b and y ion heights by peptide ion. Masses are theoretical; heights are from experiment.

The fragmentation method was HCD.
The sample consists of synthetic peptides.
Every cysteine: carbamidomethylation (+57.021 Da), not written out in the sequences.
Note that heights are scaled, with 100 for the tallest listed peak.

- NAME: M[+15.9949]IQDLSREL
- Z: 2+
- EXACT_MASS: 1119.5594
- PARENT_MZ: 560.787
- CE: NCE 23
mass/charge  Height (%)         Ion
     132.10         3.2          y1
     261.13        32.8          b2
     389.19        17.3          b3
     417.25         8.5          y3
     430.72         8.5      b7(2+)
     430.73         8.5      y7(2+)
     487.27         0.9      y8(2+)
     495.24        25.8      b8(2+)
     504.21         9.5          b4
     504.28        29.8          y4
     617.36         9.6          y5
     704.33         2.2          b6
     732.39        44.2          y6
     860.45       100.0          y7
     973.53         5.4          y8
     989.47         4.1          b8

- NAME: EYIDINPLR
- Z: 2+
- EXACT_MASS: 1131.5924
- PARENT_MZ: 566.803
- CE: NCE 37
mass/charge  Height (%)         Ion
     175.12        28.9          y1
     288.20         1.9          y2
     293.11        19.2          b2
     385.26        36.8          y3
     499.30        46.2          y4
     521.22         1.5          b4
     612.38        62.4          y5
     727.41       100.0          y6
     840.49        44.8          y7
    1003.56         1.8          y8

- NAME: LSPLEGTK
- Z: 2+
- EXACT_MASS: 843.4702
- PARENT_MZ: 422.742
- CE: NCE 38
mass/charge  Height (%)         Ion
     147.11       100.0          y1
     201.12        45.1          b2
     248.16        10.3          y2
     305.18        66.8          y3
     322.68        55.0      y6(2+)
     434.22        65.9          y4
     547.31        77.8          y5
     644.36        78.1          y6
     731.39        25.4          y7

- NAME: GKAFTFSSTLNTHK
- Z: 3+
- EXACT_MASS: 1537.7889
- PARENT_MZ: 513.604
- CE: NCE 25
mass/charge  Height (%)         Ion
     147.11        16.8          y1
     186.12        51.9          b2
     257.16        10.4          b3
     284.17         9.0          y2
     306.68         8.5      y5(2+)
     326.68         3.1      b6(2+)
     357.20        13.3      y6(2+)
     370.19         4.7      b7(2+)
     385.22         7.0          y3
     400.72        17.8      y7(2+)
     404.23         4.5          b4
     413.71         3.5      b8(2+)
     444.23        19.1      y8(2+)
     464.23         3.2      b9(2+)
     499.26        42.5          y4
     505.28        21.3          b5
     517.77        16.2      y9(2+)
     568.29        27.9     y10(2+)
     612.35        36.8          y5
     641.82        36.6     y11(2+)
     652.35        16.5          b6
     677.34       100.0     y12(2+)
     696.85         6.2     b13(2+)
     713.39        30.1          y6
     739.38        13.8          b7
     800.43        30.5          y7
     826.41         6.9          b8
     887.46        30.0          y8
     927.46         9.4          b9
    1034.53         6.3          y9
    1135.57         5.6         y10

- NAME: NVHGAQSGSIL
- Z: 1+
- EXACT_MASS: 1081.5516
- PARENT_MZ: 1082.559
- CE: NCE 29
mass/charge  Height (%)         Ion
     351.18        52.0          b3
     408.20        27.8          b4
     476.27         4.1          y5
     479.24        55.7          b5
     604.33         4.4          y6
     607.29        58.0          b6
     694.33        25.6          b7
     732.39         8.8          y8
     751.35        18.2          b8
     838.38        44.8          b9
     869.45       100.0          y9
     951.46        47.5         b10
     968.52         8.4         y10

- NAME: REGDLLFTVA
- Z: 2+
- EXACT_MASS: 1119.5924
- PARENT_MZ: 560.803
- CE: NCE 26
mass/charge  Height (%)         Ion
     189.12        43.5          y2
     290.17        14.8          y3
     342.69         7.9      b6(2+)
     416.22        11.3      b7(2+)
     437.24         5.1          y4
     466.75        31.4      b8(2+)
     571.28        15.6          b5
     684.37        78.2          b6
     831.44        67.6          b7
     932.48       100.0          b8
    1031.55         2.6          b9

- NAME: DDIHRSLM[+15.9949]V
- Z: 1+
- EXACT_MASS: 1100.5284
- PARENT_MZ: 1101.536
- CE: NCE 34
mass/charge  Height (%)         Ion
     481.20        45.7          b4
     621.34         4.3          y5
     637.31        59.9          b5
     724.34        20.4          b6
     758.40         6.9          y6
     837.42        20.9          b7
     871.48       100.0          y7
     986.51        40.4          y8